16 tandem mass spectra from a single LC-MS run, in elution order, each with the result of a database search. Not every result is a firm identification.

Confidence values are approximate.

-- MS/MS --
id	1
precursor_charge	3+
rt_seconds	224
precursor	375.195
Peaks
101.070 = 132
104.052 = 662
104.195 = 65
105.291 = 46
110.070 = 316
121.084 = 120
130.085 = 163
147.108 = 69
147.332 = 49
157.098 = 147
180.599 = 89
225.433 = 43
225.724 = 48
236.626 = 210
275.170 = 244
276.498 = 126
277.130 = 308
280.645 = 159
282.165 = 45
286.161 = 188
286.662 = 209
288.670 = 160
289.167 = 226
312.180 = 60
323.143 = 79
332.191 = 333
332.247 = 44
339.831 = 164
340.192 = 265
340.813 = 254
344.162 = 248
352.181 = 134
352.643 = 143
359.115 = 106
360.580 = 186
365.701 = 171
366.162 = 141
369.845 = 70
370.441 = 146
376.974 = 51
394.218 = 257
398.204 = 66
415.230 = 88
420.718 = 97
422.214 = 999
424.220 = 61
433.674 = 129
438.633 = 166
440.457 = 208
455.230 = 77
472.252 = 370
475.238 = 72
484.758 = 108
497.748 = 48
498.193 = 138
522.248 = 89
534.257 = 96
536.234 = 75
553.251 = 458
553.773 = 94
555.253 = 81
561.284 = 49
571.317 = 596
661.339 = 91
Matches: no reliable match

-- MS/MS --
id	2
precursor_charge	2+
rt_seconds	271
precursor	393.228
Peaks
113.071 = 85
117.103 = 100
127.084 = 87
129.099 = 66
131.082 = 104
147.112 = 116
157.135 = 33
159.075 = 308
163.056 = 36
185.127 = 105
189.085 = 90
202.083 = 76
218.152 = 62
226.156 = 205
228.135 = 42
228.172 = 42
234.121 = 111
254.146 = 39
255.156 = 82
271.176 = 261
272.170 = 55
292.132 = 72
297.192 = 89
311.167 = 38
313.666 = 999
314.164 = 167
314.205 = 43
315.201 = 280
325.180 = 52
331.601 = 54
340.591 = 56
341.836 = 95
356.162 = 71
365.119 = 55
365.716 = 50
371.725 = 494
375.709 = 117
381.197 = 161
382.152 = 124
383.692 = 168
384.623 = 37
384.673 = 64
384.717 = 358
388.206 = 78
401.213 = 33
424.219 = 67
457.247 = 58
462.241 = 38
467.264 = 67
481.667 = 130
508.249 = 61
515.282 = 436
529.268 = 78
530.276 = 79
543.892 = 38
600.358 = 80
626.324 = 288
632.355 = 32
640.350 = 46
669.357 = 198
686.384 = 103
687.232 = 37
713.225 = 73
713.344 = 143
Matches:
1. VK(carb)AEPAK (high, 90%)
Theoretical neutral mass: 784.4443 Da | Protein match: Phosphoglycerate kinase 1 (PGK1, P00558) | Residues: 140-146
Annotated peaks: y1 (147.11), y2 (218.15), b2-NH3 (254.15), b2 (271.18), y3-H2O (297.19), b6-H2O++ (311.17), y3 (315.20), precursor-NH3++ (384.72), y5 (515.28), y6-NH3 (669.36), y6 (686.38)

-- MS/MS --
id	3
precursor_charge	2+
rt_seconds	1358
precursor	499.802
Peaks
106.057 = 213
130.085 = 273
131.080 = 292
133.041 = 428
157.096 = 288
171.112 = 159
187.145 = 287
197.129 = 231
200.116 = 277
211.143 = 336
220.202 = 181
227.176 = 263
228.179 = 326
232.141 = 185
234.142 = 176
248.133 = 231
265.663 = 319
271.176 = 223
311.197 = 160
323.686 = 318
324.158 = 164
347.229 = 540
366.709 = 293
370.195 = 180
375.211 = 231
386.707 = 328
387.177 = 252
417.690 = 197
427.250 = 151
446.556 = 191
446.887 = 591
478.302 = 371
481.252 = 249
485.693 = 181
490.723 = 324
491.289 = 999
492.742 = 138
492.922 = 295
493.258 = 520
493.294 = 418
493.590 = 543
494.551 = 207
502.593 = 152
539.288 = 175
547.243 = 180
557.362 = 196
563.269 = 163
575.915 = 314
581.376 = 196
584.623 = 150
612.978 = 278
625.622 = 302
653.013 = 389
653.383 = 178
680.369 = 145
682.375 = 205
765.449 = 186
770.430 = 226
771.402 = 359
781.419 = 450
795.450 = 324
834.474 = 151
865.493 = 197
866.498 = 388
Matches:
1. (carb)-RLEPIISK (very low, 35%)
Annotated peaks: y1-NH3 (130.09), b1 (200.12), y2 (234.14), y3 (347.23), precursor-NH3++ (491.29), b4 (539.29), y5 (557.36), b6 (765.45), b7-H2O (834.47)

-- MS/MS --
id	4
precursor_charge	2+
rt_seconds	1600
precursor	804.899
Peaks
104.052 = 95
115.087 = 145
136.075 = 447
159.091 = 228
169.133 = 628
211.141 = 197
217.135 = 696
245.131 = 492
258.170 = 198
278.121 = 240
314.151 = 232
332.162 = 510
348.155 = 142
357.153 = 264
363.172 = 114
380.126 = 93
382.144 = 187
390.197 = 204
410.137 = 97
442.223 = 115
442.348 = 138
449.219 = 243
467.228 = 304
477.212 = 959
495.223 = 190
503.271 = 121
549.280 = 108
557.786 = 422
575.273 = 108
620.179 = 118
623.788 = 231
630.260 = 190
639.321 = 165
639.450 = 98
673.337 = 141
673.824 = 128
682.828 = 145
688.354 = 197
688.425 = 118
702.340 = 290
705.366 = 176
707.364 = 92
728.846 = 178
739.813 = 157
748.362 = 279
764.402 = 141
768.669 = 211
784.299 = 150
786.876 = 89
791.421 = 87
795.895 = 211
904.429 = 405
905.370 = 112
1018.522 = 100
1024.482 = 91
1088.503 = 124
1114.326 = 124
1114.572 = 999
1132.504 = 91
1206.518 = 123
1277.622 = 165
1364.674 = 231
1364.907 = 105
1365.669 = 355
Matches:
1. LMSYPLSEGQLDQK (very high, 99%)
Theoretical neutral mass: 1607.7865 Da | Protein match: Liver carboxylesterase 1 (CES1, P23141) | Residues: 363-376 | Specificity: one end was not made by the enzyme
Annotated peaks: imm(M) (104.05), imm(Y) (136.08), int. PL (211.14), a2 (217.14), b2 (245.13), b3-H2O (314.15), b3 (332.16), int. SYP (348.16), int. MSY (382.14), y3 (390.20), a4 (467.23), b4-H2O (477.21), b4 (495.22), y10-NH3++ (549.28), y10++ (557.79), y11++ (639.32), y12-H2O++ (673.82), y12++ (682.83), y6 (688.35), b6 (705.37), y13++ (748.36), precursor-H2O++ (795.90), y8 (904.43), b10-H2O (1088.50), y10 (1114.57), y11 (1277.62), y12 (1364.67), y12 13C (1365.67)

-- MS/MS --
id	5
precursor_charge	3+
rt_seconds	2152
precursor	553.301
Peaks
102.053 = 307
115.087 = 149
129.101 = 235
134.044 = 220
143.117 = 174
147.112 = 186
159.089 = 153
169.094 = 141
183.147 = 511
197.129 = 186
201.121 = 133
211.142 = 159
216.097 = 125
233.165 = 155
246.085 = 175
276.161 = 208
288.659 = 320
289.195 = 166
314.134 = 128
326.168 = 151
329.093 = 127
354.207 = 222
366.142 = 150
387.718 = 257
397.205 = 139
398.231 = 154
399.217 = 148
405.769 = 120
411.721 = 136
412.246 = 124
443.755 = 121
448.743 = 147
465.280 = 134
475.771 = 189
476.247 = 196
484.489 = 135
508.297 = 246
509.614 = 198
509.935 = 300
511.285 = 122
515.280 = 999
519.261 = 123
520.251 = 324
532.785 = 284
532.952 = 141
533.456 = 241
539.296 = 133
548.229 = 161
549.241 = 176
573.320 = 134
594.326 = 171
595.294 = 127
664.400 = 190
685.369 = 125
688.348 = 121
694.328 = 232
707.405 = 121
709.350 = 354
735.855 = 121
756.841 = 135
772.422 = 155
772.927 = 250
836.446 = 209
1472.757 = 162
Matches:
1. APNTPDILEIEFK(carb)K (high, 85%)
Theoretical neutral mass: 1656.8723 Da | Protein match: Argininosuccinate synthase (ASS1, P00966) | Residues: 216-229
Annotated peaks: y1-H2O (129.10), y1 (147.11), b2 (169.09), y4-H2O++ (288.66), y5++ (354.21), y3 (465.28), y4 (594.33), y5 (707.41), b7 (709.35), y6 (836.45), y12-NH3 (1472.76)

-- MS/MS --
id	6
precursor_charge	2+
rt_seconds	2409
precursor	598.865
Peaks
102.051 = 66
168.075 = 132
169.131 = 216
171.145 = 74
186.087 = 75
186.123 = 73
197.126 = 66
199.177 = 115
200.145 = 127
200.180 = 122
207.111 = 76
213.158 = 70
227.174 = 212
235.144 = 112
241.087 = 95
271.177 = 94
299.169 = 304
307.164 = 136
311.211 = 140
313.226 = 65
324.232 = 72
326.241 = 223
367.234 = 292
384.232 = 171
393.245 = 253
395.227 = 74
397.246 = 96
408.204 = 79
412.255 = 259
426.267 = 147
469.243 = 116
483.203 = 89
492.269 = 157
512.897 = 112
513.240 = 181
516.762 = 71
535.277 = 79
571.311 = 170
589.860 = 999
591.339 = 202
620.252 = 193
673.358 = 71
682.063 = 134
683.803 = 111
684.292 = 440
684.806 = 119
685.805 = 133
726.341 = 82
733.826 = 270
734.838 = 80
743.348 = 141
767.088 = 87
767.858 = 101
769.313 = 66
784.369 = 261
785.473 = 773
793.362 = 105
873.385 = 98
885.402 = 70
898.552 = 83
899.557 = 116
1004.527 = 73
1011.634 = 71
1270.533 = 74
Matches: none found

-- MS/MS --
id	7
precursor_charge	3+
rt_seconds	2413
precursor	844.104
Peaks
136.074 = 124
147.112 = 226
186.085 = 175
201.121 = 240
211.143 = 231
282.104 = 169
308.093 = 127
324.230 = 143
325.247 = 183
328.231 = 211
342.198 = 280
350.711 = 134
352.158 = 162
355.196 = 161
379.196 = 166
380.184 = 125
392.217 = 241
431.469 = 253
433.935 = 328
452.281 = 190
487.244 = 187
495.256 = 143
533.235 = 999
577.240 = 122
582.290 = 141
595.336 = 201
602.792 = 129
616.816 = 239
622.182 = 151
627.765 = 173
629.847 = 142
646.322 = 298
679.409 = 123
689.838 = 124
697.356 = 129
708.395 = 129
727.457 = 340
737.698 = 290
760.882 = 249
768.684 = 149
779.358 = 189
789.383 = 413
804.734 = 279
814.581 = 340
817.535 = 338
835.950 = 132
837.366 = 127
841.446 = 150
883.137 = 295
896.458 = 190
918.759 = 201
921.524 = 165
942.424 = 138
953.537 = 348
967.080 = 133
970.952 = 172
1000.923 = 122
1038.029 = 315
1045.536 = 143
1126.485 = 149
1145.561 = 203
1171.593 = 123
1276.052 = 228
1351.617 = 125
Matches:
1. (carb)-ELQKAIGAVPLIQGEYMIPC(cam)EK (very low, 20%)
2. ELQK(carb)AIGAVPLIQGEYMIPC(cam)EK (very low, 15%)
Positional isomers that this scan does not fully resolve.
Annotated peaks, taking the likeliest candidate: imm(Y) (136.07), y1 (147.11), b6-NH3++ (355.20), b7++ (392.22), int. PLIQ (452.28), y4 (533.24), y5 (646.32), b6-H2O (708.40), y13++ (789.38), b9 (953.54), y9 (1126.49)

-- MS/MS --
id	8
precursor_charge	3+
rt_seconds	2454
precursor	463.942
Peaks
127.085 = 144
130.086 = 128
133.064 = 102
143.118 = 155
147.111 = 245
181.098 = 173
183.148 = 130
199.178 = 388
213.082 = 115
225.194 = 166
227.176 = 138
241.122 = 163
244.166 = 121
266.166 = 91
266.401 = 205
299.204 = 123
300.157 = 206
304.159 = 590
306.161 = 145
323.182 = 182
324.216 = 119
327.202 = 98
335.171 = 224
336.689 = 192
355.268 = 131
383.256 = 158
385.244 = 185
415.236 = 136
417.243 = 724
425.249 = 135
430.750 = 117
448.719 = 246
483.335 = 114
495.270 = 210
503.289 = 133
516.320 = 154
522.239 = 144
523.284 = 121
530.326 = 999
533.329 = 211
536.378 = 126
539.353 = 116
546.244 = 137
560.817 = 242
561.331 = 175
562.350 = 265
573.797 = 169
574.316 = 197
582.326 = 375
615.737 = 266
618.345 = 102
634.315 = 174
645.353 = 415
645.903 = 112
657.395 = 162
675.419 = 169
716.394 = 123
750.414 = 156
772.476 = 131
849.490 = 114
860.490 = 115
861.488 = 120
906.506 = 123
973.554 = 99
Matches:
1. LLYK(carb)LADLIER (moderate, 80%)
2. (carb)-LLYKLADLIER (very low, 5%)
Positional isomers that this scan does not fully resolve.
Protein match: Aldehyde dehydrogenase 1A1 (ALDH1A1, P00352) | Residues: 88-98
Annotated peaks, taking the likeliest candidate: a2 (199.18), b2 (227.18), y2 (304.16), y5++ (323.18), y7++ (415.24), y3 (417.24), b7++ (430.75), y4 (530.33), b4 (561.33), y9-NH3++ (573.80), y9++ (582.33), y5 (645.35), b5-NH3 (657.40), y6 (716.39), b7 (860.49), b7 13C (861.49), b8 (973.55)

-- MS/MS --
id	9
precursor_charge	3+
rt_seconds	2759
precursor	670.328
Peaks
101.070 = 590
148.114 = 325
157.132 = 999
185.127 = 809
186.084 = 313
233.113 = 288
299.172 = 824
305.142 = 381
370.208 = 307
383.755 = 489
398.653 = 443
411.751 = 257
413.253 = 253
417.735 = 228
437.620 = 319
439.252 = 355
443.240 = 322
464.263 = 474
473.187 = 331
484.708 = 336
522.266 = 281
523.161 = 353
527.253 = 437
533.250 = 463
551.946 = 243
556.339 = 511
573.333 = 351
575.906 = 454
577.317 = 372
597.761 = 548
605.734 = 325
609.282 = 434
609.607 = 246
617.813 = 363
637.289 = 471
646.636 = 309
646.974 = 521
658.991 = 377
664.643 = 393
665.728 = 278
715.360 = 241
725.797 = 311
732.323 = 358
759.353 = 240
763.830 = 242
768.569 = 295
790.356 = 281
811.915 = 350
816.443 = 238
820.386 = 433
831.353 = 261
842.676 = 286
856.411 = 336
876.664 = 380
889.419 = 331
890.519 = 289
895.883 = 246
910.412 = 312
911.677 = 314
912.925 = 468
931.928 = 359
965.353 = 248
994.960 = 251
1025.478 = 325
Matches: no reliable match

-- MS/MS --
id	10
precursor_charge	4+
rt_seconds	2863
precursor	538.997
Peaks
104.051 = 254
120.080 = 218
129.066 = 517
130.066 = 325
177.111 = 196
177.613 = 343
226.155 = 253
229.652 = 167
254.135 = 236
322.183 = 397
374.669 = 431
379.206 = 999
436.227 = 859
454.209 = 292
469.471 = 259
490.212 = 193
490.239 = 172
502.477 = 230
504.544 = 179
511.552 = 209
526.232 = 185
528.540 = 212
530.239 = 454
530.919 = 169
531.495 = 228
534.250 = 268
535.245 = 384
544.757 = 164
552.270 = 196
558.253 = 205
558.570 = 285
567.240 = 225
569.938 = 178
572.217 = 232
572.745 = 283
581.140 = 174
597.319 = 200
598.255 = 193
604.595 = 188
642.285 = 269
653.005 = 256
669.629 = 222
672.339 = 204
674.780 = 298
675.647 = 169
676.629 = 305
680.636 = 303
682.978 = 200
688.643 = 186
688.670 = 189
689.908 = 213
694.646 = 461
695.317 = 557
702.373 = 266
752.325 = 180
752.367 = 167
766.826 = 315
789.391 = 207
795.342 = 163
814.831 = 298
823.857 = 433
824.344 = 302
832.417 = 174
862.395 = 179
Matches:
1. AGTLSITEFADMLSGNAGGFR, carrying a potassium ion in place of a proton (+37.956 Da) at an undetermined site (very low, 35%)
Annotated peaks: imm(M) (104.05), imm(F) (120.08), b2 (129.07), y5++ (254.14), y2 (322.18), y8-NH3++ (374.67), y3 (379.21), y4 (436.23), y5-NH3 (490.24)

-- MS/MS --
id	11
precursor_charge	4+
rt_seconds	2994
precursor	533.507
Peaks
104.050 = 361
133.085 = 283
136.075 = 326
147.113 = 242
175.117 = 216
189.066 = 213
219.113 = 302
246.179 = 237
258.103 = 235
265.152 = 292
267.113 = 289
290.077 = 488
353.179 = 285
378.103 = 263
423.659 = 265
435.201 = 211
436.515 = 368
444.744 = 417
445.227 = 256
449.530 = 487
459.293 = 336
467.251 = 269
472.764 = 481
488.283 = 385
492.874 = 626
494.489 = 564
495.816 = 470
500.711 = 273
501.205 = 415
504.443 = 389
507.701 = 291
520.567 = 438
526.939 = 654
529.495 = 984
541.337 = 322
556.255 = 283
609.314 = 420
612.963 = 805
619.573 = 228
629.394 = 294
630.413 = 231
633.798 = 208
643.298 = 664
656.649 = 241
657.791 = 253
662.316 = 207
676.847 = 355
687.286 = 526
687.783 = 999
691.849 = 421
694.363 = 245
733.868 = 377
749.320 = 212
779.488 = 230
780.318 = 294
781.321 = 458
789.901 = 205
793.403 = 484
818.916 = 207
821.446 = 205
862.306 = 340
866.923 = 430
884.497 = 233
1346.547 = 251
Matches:
1. YMNSGPVVAMVWEGLNVVK with a calcium ion in place of two protons (+37.947 Da) (unlocalised) (low, 40%)
Annotated peaks: imm(M) (104.05), imm(Y) (136.08), y1 (147.11), y2 (246.18), a2 (267.11), y4 (459.29), y6 (629.39), y11-NH3++ (633.80), y12++ (691.85), b7 (749.32), y14++ (789.90)

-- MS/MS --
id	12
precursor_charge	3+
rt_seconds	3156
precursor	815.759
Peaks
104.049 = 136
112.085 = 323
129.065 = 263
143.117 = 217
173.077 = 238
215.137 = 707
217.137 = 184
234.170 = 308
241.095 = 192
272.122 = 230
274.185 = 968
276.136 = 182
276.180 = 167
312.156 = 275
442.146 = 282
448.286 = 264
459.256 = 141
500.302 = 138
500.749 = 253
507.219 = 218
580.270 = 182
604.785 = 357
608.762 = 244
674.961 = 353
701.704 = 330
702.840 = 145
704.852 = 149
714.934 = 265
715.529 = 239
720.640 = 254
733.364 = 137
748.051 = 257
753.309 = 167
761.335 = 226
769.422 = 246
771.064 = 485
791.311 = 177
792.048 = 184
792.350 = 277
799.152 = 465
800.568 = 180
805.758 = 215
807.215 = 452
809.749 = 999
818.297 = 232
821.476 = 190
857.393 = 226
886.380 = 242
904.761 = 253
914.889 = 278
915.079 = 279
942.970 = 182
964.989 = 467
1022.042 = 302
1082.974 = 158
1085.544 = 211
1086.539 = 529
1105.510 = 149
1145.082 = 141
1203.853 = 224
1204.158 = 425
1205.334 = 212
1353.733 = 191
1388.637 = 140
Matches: no peptide assigned

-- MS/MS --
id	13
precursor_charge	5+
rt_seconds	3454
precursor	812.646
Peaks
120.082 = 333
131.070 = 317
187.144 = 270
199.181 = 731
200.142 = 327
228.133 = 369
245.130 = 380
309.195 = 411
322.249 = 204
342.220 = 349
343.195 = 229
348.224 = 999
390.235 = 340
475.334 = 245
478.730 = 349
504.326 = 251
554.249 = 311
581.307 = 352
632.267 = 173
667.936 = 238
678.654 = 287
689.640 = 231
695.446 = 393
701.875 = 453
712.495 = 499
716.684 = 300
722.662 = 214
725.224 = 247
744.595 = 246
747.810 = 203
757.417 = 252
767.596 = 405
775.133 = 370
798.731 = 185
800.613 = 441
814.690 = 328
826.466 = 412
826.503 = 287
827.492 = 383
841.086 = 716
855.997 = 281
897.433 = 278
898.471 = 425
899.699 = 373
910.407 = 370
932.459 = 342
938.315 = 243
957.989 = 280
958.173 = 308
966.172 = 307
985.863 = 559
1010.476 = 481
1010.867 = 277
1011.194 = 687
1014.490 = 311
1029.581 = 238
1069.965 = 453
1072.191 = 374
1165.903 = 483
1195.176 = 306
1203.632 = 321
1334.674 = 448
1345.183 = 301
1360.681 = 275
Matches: none found

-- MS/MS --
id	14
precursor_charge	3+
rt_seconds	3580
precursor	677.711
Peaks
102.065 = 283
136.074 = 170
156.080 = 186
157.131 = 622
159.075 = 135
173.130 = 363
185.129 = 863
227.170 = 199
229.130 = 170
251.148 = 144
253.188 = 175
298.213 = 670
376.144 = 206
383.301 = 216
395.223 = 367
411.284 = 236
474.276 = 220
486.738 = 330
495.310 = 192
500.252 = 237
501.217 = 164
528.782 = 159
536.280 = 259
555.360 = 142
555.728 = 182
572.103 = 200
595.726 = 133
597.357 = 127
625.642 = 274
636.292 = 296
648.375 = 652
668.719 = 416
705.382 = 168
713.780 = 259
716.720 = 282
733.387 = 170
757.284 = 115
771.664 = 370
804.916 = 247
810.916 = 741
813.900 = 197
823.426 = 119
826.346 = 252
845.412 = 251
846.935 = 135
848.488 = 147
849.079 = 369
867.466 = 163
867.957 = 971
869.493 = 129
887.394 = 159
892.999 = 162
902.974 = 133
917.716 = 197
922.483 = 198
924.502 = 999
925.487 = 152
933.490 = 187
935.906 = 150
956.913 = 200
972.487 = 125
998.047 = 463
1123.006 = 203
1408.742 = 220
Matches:
1. ALLLPDYYLVTVMLSGIK with a sodium ion in place of a proton (+21.982 Da) (unlocalised) (low, 40%)
Annotated peaks: imm(Y) (136.07), a2 (157.13), b2 (185.13), b3 (298.21), y9++ (474.28), y6 (648.38), y14++ (810.92), y8 (848.49), y15++ (867.47)

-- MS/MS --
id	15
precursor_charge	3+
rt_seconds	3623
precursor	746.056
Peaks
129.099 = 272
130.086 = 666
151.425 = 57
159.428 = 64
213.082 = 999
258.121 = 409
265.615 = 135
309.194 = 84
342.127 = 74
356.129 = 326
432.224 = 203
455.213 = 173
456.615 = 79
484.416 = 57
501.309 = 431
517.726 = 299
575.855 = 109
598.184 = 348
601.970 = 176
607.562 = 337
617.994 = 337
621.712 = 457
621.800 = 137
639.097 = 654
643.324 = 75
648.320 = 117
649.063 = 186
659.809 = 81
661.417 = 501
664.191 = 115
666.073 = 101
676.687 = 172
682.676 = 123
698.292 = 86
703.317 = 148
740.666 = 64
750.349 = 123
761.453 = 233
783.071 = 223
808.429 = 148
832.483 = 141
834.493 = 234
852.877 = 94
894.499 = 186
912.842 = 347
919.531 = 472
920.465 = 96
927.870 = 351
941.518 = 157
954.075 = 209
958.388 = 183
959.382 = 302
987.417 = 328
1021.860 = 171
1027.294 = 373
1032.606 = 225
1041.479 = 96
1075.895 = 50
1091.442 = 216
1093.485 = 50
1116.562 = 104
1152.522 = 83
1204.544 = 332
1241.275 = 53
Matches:
1. (carb)-GGFKDTTPDELLSAVMTAVLK (very low, 30%)
Annotated peaks: y1-NH3 (130.09), b5-H2O++ (265.62), b7 (750.35), y7 (761.45), y8 (832.48), y9 (919.53), y10 (1032.61), b10 (1091.44), b11 (1204.54)

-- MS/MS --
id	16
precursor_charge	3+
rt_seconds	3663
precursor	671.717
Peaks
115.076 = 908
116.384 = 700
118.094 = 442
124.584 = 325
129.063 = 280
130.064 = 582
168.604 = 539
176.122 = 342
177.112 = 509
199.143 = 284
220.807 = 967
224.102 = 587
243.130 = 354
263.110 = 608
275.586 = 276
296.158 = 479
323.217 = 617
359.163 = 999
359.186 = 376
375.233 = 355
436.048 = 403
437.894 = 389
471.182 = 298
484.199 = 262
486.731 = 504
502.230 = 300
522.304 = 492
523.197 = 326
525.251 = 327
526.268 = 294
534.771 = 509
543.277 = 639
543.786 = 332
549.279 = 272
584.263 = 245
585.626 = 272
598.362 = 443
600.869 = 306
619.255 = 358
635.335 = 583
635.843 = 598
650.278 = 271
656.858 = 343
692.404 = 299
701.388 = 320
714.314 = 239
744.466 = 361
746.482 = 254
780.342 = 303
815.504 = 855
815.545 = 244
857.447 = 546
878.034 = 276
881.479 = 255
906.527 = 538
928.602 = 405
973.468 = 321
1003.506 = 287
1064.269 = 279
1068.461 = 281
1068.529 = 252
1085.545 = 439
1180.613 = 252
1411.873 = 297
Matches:
1. ETSGNLEQLLLAVVK(carb)SIR (low, 40%)
Annotated peaks: y3 (375.23), b5-H2O (471.18), b6-H2O (584.26), y6 (744.47), y7 (815.50), y8 (928.60), b10-NH3 (1068.53), b10 (1085.55), b11-H2O (1180.61), y12 (1411.87)

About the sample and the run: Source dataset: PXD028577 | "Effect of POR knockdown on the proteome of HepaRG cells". The material is from Homo sapiens. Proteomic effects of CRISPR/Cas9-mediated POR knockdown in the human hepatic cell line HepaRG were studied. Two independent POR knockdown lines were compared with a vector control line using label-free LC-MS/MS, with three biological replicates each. The sample: strain: HepaRG; material: differentiated HepaRG cells. Enzyme used for proteolysis: trypsin. MS used: 6550 iFunnel Q-TOF LC/MS.